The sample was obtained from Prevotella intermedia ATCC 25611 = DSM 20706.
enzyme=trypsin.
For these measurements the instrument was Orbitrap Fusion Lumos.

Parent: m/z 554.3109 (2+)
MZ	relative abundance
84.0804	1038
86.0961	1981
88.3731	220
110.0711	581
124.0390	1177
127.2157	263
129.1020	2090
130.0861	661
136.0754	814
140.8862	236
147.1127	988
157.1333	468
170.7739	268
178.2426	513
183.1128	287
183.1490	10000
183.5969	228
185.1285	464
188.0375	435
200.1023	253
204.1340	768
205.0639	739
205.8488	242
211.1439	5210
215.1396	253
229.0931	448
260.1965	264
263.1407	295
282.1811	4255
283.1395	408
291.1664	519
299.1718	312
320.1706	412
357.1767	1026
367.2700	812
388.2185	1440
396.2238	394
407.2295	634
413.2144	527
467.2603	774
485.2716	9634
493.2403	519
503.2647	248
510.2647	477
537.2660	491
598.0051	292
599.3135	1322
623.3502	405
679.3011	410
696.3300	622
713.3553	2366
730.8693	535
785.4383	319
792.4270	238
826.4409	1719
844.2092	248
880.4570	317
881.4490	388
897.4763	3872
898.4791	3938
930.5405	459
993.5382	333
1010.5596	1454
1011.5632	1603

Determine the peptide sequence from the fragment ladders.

Neutral mass 1106.607 Da (precursor m/z 554.3109, 2+).

Reading the y ions from the C-terminus, with water plus a proton (19.018) as the start:
y1 147.1127: +128.0949 = K
y2 204.1340: +57.0213 = G
y3 291.1664: +87.0324 = S
y4 388.2185: +97.0521 = P
y5 485.2716: +97.0531 = P
y6 599.3135: +114.0419 = N
y7 713.3553: +114.0418 = N
y8 826.4409: +113.0856 = L/I
y9 897.4763: +71.0354 = A
y10 1010.5596: +113.0833 = L/I
From the final y ion to the full peptide (MH+): 97.05 = P

b series | from N-terminus | start H+ (1.007):
b2 211.1439: +210.1366 = possibly L/I + P (order not shown)
b3 282.1811: +71.0372 = A
b 623.3502: +341.1691 = a gap, not read here

Peptide matched to the spectrum: PLAINNPPSGK, computed mass 1106.608 Da. The masses do not tell L from I, so that choice is not read from the ladders.

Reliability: secure
Peak identities: 84.0804 -> imm(K-NH3), 86.0961 -> imm(L/I), 129.1020 -> y1-H2O, 130.0861 -> y1-NH3, 147.1127 -> y1, 157.1333 -> int. LA-CO, 183.1490 -> a2, 185.1285 -> int. LA, 204.1340 -> y2, 211.1439 -> b2, 229.0931 -> int. NN, 282.1811 -> b3, 291.1664 -> y3, 299.1718 -> int. AIN, 388.2185 -> y4, 413.2144 -> int. AINN, 467.2603 -> y5-H2O, 485.2716 -> y5, 599.3135 -> y6, 623.3502 -> b6, 696.3300 -> y7-NH3, 713.3553 -> y7, 826.4409 -> y8, 880.4570 -> y9-NH3, 897.4763 -> y9, 898.4791 -> y9 iso1, 993.5382 -> y10-NH3, 1010.5596 -> y10, 1011.5632 -> y10 iso1